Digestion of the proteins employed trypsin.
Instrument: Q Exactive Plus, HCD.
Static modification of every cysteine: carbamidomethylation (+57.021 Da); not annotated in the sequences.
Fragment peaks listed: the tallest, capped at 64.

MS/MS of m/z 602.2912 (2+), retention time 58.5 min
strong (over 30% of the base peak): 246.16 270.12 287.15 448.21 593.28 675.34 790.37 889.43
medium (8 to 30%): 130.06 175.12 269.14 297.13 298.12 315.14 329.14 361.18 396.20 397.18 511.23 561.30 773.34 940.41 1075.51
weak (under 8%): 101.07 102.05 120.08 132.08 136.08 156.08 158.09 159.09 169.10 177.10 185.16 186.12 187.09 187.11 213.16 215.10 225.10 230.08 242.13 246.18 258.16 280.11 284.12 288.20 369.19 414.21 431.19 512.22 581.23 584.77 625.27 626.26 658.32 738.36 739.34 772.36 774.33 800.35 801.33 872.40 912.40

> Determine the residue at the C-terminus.
That is arginine (R).

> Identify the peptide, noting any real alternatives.
QWVDNLSDAR
Match probability: 99%

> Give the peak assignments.
y1 +R at 175.12 | y2 +A at 246.16 | y3 +D at 361.18 | y4 +S at 448.21 | y5 +L at 561.30 | y6 +N at 675.34 | y7 +D at 790.37 | y8 +V at 889.43 | y9 +W at 1075.51 | b2 +QW at 315.14 | b3 +V at 414.21 | y1-NH3 at 158.09 | y4-NH3 at 431.19 | y6-NH3 at 658.32 | y7-H2O at 772.36 | y7-NH3 at 773.34 | y8-NH3 at 872.40 | b2-H2O at 297.13 | b2-NH3 at 298.12 | b3-H2O at 396.20 | b3-NH3 at 397.18 | b4-H2O at 511.23 | b5-H2O at 625.27 | b5-NH3 at 626.26 | b6-NH3 at 739.34 | b8-H2O at 940.41 | a1 at 101.07 | a2 at 287.15 | precursor-H2O(2+) at 593.28 | int VD-CO at 187.11 | int VD at 215.10 | int DN at 230.08 | int VDN at 329.14 | immonium W at 159.09

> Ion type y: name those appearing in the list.
y1, y2, y3, y4, y5, y6, y7, y8 and y9.

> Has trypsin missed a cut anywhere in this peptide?
No.